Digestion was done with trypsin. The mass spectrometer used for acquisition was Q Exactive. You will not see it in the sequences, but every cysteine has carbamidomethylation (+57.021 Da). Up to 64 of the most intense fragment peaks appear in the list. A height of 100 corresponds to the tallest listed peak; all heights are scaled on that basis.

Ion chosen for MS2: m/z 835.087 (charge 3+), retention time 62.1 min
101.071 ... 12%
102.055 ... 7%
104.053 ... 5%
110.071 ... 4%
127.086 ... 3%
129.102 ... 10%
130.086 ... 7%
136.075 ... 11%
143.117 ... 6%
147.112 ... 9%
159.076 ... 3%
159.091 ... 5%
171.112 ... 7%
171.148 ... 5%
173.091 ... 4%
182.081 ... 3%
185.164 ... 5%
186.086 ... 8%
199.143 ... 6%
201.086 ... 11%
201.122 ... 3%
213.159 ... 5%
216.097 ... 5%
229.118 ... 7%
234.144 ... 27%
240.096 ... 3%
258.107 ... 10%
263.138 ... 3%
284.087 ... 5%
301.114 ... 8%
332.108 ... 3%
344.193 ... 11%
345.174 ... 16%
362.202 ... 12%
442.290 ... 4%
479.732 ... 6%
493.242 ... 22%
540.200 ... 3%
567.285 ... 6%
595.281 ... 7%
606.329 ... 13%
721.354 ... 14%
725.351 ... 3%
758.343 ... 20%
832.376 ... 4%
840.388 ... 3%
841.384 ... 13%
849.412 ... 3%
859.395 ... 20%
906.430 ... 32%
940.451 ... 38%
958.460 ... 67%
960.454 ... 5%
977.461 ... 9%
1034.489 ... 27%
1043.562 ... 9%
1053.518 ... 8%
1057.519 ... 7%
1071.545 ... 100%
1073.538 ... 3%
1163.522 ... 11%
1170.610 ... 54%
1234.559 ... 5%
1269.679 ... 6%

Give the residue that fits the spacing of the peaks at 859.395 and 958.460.
The gap comes to 99.065. The residue that fits is valine (V), residue mass 99.068.

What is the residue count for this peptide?
Peptide length = 23 residues.

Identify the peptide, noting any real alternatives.
LEQSHYTVIVVAEGAGQDLMQSK
P(correct): 99%

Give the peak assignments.
101.071 [imm(Q)], 102.055 [imm(E)], 104.053 [imm(M)], 110.071 [imm(H)], 129.102 [y(1)-H2O], 130.086 [y(1)-NH3], 136.075 [imm(Y)], 143.117 [int. VA-CO], 147.112 [y(1)], 171.112 [int. VA], 171.148 [int. VV-CO], 173.091 [y(3)-NH3++], 185.164 [int. VI-CO], 186.086 [int. GQ], 199.143 [int. VV], 201.086 [int. AE], 201.122 [int. TV], 213.159 [int. VI], 216.097 [int. QS], 229.118 [int. DL], 234.144 [y(2)], 240.096 [int. EQ-H2O], 258.107 [int. EQ], 301.114 [int. GQD], 344.193 [y(3)-H2O], 345.174 [y(3)-NH3], 362.202 [y(3)], 479.732 [b(8)++], 493.242 [y(4)], 567.285 [a(5)], 595.281 [b(5)], 606.329 [y(5)], 721.354 [y(6)], 758.343 [b(6)], 832.376 [y(7)-NH3], 841.384 [b(7)-H2O], 849.412 [y(7)], 859.395 [b(7)], 906.430 [y(8)], 940.451 [b(8)-H2O], 958.460 [b(8)], 977.461 [y(9)], 1034.489 [y(10)], 1071.545 [b(9)], 1163.522 [y(11)], 1170.610 [b(10)], 1234.559 [y(12)], 1269.679 [b(11)]